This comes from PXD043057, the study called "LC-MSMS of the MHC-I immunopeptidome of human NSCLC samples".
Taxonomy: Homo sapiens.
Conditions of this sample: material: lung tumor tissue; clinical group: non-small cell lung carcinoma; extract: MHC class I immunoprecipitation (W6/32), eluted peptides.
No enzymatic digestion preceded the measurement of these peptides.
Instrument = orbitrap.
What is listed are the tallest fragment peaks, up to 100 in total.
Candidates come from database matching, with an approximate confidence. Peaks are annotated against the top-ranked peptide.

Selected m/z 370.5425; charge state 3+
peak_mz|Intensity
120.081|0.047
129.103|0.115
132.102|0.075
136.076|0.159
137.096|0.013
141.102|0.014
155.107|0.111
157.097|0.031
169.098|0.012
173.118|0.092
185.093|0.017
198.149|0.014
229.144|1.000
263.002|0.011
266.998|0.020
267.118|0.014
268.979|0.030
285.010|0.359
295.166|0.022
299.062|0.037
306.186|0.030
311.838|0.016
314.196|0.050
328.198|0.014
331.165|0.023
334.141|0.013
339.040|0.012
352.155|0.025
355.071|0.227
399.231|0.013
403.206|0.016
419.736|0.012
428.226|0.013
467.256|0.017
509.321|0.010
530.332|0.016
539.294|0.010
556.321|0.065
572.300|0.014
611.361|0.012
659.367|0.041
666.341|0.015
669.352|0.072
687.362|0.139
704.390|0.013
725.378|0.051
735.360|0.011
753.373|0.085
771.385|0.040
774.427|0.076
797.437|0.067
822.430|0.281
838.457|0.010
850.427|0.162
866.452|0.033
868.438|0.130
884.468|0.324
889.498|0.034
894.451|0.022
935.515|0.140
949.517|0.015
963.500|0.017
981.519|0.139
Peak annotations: {"y1 +L": 132.102, "y2 +Y": 295.166, "y6": 797.437, "y7 +S": 884.468, "y8 +P": 981.519, "b3^2+ +KPS": 157.097, "b5 +SR": 556.321, "y7-18": 866.452, "b5-17": 539.294, "b7-18^2+": 399.231, "internal PSSR": 428.226, "internal PSSRKM": 687.362, "imm(Y)": 136.076}
Assignment: KPSSRKMYL, probability 99%
Modifications: none | Precursor error: -0.6 ppm | Matched intensity: 23% | Cleavages seen: 6 of 8 | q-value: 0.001 | Source protein: UDP-glucose:glycoprotein glucosyltransferase 2 (UGGT2, Q9NYU1) | Precursor neutral mass: 1108.606 Da | Residues the ladder does not order: S4-R5, K6-M7